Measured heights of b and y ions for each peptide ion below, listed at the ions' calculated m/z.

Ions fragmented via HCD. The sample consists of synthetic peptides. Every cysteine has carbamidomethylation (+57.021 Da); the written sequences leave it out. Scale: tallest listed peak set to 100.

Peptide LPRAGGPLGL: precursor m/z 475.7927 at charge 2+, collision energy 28
132.1019, 30 y1
189.1234, 89 y2
211.1441, 3 b2
276.6663, 2 b6²⁺
302.2074, 1 y3
325.1927, 55 b7²⁺
367.2452, 3 b3
381.7347, 13 b8²⁺
399.2602, 6 y4
410.2454, 13 b9²⁺
419.2507, 15 y9²⁺
438.2823, 2 b4
456.2816, 2 y5
495.3038, 4 b5
513.3031, 1 y6
552.3253, 45 b6
584.3402, 1 y7
649.3780, 24 b7
740.4413, 7 y8
762.4621, 100 b8
819.4835, 47 b9
837.4941, 20 y9

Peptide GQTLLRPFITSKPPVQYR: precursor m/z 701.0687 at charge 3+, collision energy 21
175.1190, 4 y1
186.0873, 5 b2
287.1350, 3 b3
380.2110, 36 y6²⁺
444.2585, 3 y7²⁺
487.7745, 4 y8²⁺
538.2984, 3 y9²⁺
564.3322, 4 b10²⁺
662.3621, 9 y5
669.4042, 7 b6
671.8957, 25 b12²⁺
716.9010, 2 y12²⁺
720.4221, 9 b13²⁺
759.4148, 100 y6
851.4936, 3 y14²⁺
908.0356, 3 y15²⁺
1026.6095, 12 b9
1075.5895, 2 y9
1127.6571, 9 b10
1214.6892, 14 b11
1342.7842, 11 b12

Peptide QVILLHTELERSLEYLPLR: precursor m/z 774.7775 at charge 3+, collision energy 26
175.1190, 14 y1
228.1343, 36 b2
341.2183, 22 b3
454.3024, 14 b4
567.3865, 3 b5
573.8351, 3 y9²⁺
694.8984, 12 y11²⁺
759.4197, 14 y12²⁺
790.4457, 4 y6
809.9436, 36 y13²⁺
831.4647, 19 b14²⁺
878.4730, 100 y14²⁺
935.0151, 66 y15²⁺
991.5571, 69 y16²⁺
1048.0991, 94 y17²⁺
1097.6333, 4 y18²⁺

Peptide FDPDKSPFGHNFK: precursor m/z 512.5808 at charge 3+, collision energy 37
147.1128, 13 y1
263.1026, 36 b2
273.1452, 5 y4²⁺
294.1812, 12 y2
301.6559, 1 y5²⁺
375.1901, 2 y6²⁺
408.2242, 25 y3
423.7165, 15 y7²⁺
467.2325, 7 y8²⁺
531.2800, 11 y9²⁺
545.2831, 16 y4
564.7591, 1 b10²⁺
588.7935, 12 y10²⁺
602.3045, 44 y5
637.3198, 27 y11²⁺
690.3093, 4 b6
694.8333, 2 y12²⁺
749.3729, 19 y6
787.3621, 7 b7
846.4257, 100 y7
933.4577, 55 y8
1061.5527, 9 y9
1176.5796, 10 y10